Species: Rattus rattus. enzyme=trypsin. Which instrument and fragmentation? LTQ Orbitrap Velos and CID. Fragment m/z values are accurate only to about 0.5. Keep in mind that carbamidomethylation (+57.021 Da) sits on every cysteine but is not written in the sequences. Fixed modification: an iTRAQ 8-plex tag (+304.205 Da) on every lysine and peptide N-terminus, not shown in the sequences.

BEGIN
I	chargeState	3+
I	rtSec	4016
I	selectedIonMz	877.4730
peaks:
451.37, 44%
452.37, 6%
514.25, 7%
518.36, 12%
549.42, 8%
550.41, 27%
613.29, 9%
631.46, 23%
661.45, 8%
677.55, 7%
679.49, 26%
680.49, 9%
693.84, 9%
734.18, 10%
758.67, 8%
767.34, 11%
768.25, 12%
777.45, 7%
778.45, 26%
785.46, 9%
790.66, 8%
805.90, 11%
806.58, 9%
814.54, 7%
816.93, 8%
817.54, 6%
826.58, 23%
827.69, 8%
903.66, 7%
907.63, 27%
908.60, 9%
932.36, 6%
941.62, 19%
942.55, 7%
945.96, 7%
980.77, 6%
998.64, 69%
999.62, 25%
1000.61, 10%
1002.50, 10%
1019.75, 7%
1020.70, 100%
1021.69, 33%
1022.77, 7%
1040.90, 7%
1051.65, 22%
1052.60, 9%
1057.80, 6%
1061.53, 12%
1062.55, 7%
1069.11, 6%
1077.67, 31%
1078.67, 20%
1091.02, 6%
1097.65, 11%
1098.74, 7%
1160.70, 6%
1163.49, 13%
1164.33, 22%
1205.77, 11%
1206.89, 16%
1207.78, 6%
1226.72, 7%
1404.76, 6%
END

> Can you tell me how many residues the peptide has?
Residue count: 18.

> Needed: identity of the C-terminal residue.
Lysine (K).

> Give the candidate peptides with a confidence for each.
NVIFEIGPTEEVGDFEVK
Conf.: 99%
Next best: -

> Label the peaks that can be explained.
451.37 -> y1; 452.37 -> y1 isotope; 518.36 -> b2; 549.42 -> y7^2; 550.41 -> y2; 631.46 -> b3; 661.45 -> y3-H2O; 679.49 -> y3; 680.49 -> y3 isotope; 693.84 -> b10-H2O^2; 767.34 -> b11^2; 777.45 -> y11^2; 778.45 -> b4; 805.90 -> y12^2; 816.93 -> b12^2; 826.58 -> y4; 827.69 -> y4 isotope; 907.63 -> b5; 908.60 -> b5 isotope; 941.62 -> y5; 942.55 -> y5 isotope; 998.64 -> y6; 999.62 -> y6 isotope; 1020.70 -> b6; 1021.69 -> b6 isotope; 1077.67 -> b7; 1078.67 -> b7 isotope; 1097.65 -> y7; 1098.74 -> y7 isotope; 1226.72 -> y8; 1404.76 -> b10

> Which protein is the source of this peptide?
IQ motif containing GTPase activating protein 1 (Iqgap1, A0A8I6AJK7, Rattus norvegicus), residues 1706 to 1723.